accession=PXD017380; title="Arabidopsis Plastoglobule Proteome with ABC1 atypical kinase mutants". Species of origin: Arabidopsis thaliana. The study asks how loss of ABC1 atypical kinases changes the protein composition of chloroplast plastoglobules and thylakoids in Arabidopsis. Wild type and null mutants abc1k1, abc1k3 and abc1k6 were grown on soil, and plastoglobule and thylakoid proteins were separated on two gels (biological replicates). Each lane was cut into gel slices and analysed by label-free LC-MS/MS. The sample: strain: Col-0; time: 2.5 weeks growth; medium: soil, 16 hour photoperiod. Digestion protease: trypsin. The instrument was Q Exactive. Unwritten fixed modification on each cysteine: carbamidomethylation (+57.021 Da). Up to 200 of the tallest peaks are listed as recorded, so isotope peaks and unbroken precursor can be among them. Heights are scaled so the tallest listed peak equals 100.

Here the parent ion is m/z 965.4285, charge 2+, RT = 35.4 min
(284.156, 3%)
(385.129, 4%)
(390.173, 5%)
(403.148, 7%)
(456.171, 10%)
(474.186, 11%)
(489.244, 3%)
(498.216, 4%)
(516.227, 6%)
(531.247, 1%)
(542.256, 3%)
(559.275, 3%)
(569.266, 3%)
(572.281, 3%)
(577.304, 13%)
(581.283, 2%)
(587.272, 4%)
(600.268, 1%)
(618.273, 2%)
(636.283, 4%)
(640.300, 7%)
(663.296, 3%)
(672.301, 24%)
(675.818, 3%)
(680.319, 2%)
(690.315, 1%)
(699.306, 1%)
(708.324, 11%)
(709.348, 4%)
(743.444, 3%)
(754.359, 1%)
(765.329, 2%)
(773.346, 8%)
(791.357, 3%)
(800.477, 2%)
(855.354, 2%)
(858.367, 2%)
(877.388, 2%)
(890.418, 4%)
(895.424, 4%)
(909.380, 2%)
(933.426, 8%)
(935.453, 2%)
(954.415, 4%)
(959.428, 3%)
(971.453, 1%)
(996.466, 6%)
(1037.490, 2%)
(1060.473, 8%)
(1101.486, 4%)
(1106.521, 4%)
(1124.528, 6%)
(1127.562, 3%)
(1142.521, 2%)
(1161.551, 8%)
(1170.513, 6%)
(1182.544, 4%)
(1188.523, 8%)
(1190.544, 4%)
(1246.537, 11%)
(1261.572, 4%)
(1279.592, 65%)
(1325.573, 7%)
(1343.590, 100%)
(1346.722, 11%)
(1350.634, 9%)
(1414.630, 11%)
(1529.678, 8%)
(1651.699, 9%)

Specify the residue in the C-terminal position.
H (histidine).

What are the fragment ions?
| m/z | ion |
|---|---|
| 1343.59 | y(11) |
| 1279.59 | y(11)-CH4SO |
| 672.30 | y(11)++ |
| 1246.54 | y(10) |
| 1414.63 | y(12) |
| 1350.63 | y(12)-CH4SO |
| 773.35 | y(6) |
| 933.43 | prec-CH4SO++ |
| 1060.47 | y(8) |
| 1529.68 | y(13) |
| 1325.57 | y(11)-H2O |
| 640.30 | y(11)-CH4SO++ |
| 403.15 | internal TADD |
| 516.23 | b(5) |
| 390.17 | y(3) |
| 498.22 | b(5)-H2O |
| 587.27 | b(6) |
| 1182.54 | y(10)-CH4SO |
| 636.28 | y(5) |
| 709.35 | y(6)-CH4SO |
| 895.42 | y(7)-CH4SO |
| 559.28 | a(6) |
| 663.30 | y(11)-H2O++ |
| 489.24 | y(4) |
| 569.27 | b(6)-H2O |
| 959.43 | y(7) |
| 858.37 | y(15)++ |
| 618.27 | y(5)-H2O |
| 765.33 | y(13)++ |
| 971.45 | b(10) |

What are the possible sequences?
1. ITADDAPGETWHM(ox)VFSH, 0.99

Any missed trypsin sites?
No missed sites.

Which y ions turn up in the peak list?
y3, y4, y5, y6, y7, y8, y10, y11, y12, y13 and y15.